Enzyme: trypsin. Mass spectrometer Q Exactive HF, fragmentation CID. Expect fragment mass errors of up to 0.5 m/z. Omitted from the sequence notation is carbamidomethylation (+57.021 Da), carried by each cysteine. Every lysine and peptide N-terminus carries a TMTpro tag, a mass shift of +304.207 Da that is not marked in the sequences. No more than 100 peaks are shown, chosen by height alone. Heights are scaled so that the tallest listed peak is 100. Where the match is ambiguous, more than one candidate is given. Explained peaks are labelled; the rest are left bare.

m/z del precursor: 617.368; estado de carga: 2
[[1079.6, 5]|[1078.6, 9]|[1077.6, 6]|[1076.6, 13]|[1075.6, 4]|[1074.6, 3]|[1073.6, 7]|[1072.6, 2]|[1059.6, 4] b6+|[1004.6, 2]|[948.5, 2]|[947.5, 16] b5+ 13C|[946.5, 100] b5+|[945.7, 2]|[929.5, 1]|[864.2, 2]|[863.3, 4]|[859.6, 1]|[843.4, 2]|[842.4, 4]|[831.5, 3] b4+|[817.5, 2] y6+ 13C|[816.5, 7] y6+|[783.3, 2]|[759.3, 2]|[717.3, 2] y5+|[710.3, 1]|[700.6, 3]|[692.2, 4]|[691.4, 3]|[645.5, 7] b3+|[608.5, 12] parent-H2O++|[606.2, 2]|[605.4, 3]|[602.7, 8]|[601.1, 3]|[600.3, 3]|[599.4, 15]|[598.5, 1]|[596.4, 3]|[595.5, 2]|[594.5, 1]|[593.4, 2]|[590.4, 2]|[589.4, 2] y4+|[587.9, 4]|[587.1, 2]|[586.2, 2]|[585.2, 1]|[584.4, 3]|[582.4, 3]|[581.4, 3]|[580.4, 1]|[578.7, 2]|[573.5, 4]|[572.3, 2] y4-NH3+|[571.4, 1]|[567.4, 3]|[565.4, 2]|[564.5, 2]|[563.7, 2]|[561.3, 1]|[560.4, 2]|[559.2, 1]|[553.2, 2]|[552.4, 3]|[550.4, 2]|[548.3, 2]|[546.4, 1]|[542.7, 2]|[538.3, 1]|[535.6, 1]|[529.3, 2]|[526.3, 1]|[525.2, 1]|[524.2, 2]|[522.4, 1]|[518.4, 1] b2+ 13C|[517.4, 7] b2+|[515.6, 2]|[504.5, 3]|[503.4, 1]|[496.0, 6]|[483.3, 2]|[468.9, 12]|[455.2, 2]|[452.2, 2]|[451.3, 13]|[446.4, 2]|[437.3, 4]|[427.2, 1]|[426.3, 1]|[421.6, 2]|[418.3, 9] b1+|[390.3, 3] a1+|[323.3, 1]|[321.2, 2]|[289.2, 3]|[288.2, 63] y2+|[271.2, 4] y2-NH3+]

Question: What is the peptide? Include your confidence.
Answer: IVQWDIR, 95%

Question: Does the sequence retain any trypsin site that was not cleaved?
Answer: Missed sites: 0.

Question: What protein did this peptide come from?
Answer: Pre-mRNA-processing factor 17 (CDC40, O60508), residues 400 to 406.

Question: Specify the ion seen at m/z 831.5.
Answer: That peak, m/z 831.5, is b4+: the first 4 residues (IVQW), charge 1+.